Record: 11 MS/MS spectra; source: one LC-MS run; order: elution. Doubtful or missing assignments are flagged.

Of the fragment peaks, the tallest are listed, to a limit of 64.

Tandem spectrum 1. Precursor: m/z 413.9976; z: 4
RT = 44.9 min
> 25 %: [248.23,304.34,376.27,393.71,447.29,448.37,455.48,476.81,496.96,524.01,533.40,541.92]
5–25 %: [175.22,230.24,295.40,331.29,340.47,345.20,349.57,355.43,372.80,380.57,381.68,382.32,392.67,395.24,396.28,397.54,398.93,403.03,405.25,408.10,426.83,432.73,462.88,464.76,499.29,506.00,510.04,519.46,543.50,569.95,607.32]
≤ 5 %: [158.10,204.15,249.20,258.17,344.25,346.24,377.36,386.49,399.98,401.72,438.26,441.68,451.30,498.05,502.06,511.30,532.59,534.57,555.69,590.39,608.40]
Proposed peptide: [+229.1629]-ERPLIAHC[+57.0215]AK[+229.1629] (confidence 0.90)
Backbone bonds with an ion: 7 of 9 | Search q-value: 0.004 | Order taken from the database: E1-R2, P3-L4
Peak labels: 524.01 = b7^2 | 376.27 = y1 | 304.34 = y3^2 | 455.48 = b6^2 | 447.29 = y2 | 408.10 = y5^2 | 372.80 = y4^2 | 331.29 = a1 | 569.95 = y8^2 | 607.32 = y3 | 464.76 = y6^2 | 377.36 = y1 iso1 | 608.40 = y3 iso1

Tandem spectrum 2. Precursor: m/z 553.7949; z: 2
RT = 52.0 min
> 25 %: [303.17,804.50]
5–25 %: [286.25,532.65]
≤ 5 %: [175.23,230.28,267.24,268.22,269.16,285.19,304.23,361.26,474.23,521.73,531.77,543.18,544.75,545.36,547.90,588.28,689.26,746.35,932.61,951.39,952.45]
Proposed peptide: [+229.1629]-MLNTDQR (confidence 0.90)
Backbone bonds with an ion: 3 of 6 | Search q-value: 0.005 | Taxon: Paratrimastix pyriformis | Order taken from the database: M1-L2, N3-D5
Peak labels: 804.50 = b5 | 303.17 = y2 | 286.25 = y2-NH3 | 285.19 = y2-H2O | 544.75 = prec-H2O^2 | 474.23 = b2 | 932.61 = b6

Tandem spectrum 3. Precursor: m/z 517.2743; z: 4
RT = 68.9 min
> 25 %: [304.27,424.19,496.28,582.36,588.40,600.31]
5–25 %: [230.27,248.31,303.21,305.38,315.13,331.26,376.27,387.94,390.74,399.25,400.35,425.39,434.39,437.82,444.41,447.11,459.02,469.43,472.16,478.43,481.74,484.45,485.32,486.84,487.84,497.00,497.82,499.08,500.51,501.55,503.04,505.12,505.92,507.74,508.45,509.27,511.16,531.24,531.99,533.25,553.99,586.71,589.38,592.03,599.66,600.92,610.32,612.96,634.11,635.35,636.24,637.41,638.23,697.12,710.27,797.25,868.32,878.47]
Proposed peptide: unassigned

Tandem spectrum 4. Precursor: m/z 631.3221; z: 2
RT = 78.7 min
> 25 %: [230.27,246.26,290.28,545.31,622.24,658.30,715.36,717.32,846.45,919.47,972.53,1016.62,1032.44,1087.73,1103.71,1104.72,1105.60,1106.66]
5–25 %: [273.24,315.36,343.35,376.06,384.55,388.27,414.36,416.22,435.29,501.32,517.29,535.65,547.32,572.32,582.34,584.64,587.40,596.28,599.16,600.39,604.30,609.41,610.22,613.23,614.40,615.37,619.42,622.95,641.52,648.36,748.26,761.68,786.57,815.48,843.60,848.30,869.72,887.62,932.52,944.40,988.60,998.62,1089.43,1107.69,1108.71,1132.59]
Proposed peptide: [+229.1629]-WELGQEDR (confidence 0.95)
Backbone bonds with an ion: 7 of 7 | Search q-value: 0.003 | Taxon: Paratrimastix pyriformis | Order taken from the database: none
Peak labels: 1087.73 = b7 | 972.53 = b6 | 622.24 = prec-H2O^2 | 545.31 = b2 | 717.32 = y6 | 290.28 = y2 | 658.30 = b3 | 846.45 = y7 | 715.36 = b4 | 843.60 = b5 | 416.22 = b1 | 604.30 = y5 | 547.32 = y4 | 815.48 = a5 | 273.24 = y2-NH3 | 517.29 = a2 | 388.27 = a1

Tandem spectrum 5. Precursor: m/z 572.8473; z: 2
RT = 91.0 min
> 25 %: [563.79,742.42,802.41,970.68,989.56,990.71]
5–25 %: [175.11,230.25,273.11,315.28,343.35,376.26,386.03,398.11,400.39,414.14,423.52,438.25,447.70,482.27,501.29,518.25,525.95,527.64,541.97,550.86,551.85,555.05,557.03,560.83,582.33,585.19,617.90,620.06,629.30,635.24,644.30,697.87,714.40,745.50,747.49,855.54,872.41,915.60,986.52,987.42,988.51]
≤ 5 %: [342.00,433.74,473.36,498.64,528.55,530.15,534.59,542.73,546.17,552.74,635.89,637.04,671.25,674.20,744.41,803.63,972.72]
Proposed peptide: [+229.1629]-LGTAGLLDR (confidence 0.90)
Backbone bonds with an ion: 7 of 8 | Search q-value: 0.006 | Taxon: Paratrimastix pyriformis | Order taken from the database: A4-G5
Peak labels: 970.68 = b8 | 563.79 = prec-H2O^2 | 802.41 = y8 | 742.42 = b6 | 175.11 = y1 | 629.30 = b5 | 855.54 = b7 | 343.35 = b1 | 501.29 = b3 | 644.30 = y6 | 315.28 = a1 | 745.50 = y7 | 273.11 = y2-NH3 | 400.39 = b2 | 714.40 = a6 | 473.36 = a3

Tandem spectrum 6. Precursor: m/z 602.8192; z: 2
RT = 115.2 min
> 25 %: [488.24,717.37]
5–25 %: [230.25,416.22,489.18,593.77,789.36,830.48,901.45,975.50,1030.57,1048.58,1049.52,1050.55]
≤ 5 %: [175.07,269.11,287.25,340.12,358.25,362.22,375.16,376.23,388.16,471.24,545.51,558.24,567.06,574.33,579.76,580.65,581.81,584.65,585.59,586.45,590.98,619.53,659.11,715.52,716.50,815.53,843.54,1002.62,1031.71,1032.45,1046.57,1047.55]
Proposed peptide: [+229.1629]-WWDLAER (confidence 0.80) / anything else (confidence 0.20)
Peak labels: 717.37 = b3 | 488.24 = y4 | 1030.57 = b6 | 901.45 = b5 | 789.36 = y6 | 416.22 = b1 | 830.48 = b4 | 593.77 = prec-H2O^2 | 489.18 = y4 iso1 | 175.07 = y1 | 388.16 = a1 | 375.16 = y3 | 471.24 = y4-NH3 | 287.25 = y2-NH3 | 1031.71 = b6 iso1

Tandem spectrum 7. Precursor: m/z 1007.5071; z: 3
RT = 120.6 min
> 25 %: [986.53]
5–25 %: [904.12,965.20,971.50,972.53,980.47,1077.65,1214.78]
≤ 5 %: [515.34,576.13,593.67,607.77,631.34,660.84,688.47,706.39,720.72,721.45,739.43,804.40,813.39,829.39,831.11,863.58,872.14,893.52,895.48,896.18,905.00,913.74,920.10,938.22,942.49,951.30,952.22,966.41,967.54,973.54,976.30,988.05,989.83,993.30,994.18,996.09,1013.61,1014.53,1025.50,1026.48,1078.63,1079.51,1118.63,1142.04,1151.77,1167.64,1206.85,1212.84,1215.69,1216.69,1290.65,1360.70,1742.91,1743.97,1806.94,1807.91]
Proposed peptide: [+229.1629]-FGM[+15.9949]NVVLAHPEGYELM[+15.9949]PEVIETAGR (confidence 0.90)
Backbone bonds with an ion: 6 of 24 | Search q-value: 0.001 | Taxon: Paratrimastix pyriformis | Order taken from the database: F1-V6, L7-A8, P10-Y13, E14-L15, P17-R25
Peak labels: 971.50 = y9 | 904.12 = y16^2 | 1214.78 = b9 | 1077.65 = b8 | 952.22 = b15^2 | 1807.91 = y16 iso1 | 1078.63 = b8 iso1 | 1806.94 = y16 | 1215.69 = b9 iso1 | 893.52 = b6 | 1025.50 = b16^2 | 831.11 = b13^2 | 1118.63 = y10 | 1360.70 = y12

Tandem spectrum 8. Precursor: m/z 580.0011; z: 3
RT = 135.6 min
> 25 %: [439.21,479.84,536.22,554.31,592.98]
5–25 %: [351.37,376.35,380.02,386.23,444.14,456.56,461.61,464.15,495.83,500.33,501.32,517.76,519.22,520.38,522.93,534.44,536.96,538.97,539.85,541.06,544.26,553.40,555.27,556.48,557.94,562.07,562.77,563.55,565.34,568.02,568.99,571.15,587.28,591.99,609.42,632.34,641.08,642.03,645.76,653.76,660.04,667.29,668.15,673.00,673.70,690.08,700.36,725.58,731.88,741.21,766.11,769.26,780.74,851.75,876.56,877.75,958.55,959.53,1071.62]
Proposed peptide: [+229.1629]-VVGC[+57.0215]LEALLPANPR (confidence 0.90)
Backbone bonds with an ion: 4 of 13 | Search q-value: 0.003 | Taxon: Paratrimastix pyriformis | Order taken from the database: V1-A7, P10-A11, N12-R14
Peak labels: 554.31 = y5 | 536.22 = b8^2 or y5-H2O | 479.84 = b7^2 | 439.21 = y4-H2O | 592.98 = b9^2 | 667.29 = y6 | 958.55 = b7 | 555.27 = y5 iso1 | 632.34 = b10-H2O^2 | 959.53 = b7 iso1 | 668.15 = y6 iso1 | 1071.62 = b8 | 386.23 = y3

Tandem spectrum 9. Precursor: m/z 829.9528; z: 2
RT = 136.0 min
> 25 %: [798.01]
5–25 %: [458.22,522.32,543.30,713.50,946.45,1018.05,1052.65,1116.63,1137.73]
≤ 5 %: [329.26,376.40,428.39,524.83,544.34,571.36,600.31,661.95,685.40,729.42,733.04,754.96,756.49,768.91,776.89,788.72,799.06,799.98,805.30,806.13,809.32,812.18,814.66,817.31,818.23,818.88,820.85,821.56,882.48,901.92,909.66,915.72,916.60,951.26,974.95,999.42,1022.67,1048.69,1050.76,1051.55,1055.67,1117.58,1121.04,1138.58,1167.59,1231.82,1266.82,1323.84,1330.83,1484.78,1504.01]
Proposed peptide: [+229.1629]-VVDGLPVLDAM[+15.9949]ER (confidence 0.99)
Backbone bonds with an ion: 7 of 12 | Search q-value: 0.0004 | Taxon: Paratrimastix pyriformis | Order taken from the database: G4-L5, P6-V7, A10-R13
Peak labels: 543.30 = b3 | 1116.63 = y10 | 713.50 = b5 | 1137.73 = b9 | 946.45 = y8 | 522.32 = y4 | 820.85 = prec-H2O^2 | 1330.83 = y12 | 1022.67 = b8 | 329.26 = b1 | 428.39 = b2 | 909.66 = b7 | 1117.58 = y10 iso1 | 1138.58 = b9 iso1 | 544.34 = b3 iso1

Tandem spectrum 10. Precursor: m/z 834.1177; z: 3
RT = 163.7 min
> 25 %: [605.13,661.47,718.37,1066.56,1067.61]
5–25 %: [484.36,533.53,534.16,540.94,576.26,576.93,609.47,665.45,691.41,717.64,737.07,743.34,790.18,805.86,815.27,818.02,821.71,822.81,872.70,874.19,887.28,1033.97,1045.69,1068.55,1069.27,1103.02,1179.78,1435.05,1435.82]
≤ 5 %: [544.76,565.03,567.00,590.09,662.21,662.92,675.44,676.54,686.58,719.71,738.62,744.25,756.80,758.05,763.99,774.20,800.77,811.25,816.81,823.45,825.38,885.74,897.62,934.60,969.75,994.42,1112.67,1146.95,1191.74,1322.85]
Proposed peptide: [+229.1629]-TTFIQM[+15.9949]LAGLLPPDEGAEVPR (confidence 0.90)
Backbone bonds with an ion: 5 of 20 | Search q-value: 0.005 | Taxon: Paratrimastix pyriformis | Order taken from the database: T1-M6, A8-G9, P12-R21
Peak labels: 661.47 = b10^2 | 1066.56 = y10 | 718.37 = b11^2 | 605.13 = b9^2 | 1067.61 = y10 iso1 | 534.16 = y10^2 | 540.94 = b7^2 | 805.86 = b13-H2O^2 | 484.36 = b6^2 | 1179.78 = y11

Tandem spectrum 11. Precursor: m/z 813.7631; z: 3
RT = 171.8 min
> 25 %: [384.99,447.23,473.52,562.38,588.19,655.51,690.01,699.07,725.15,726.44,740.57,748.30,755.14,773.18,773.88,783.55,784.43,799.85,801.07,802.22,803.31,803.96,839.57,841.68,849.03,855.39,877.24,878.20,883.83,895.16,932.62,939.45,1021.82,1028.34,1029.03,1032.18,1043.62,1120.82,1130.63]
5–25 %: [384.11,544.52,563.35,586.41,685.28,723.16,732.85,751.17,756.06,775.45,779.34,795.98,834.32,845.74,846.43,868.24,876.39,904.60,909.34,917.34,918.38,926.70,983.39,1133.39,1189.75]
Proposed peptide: not identified

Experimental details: Organism of origin: Paratrimastix pyriformis. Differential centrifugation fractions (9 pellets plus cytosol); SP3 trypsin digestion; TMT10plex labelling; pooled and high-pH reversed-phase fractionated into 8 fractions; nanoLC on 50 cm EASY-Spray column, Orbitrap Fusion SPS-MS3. Sample conditions: material: cells; tmt channels: differential centrifugation subcellular fractions (LOPIT). Digestion enzyme: trypsin. Instrument used: Orbitrap Fusion. Fragmentation used: CID. Fragments were measured at unit resolution, so match them within 0.5 m/z.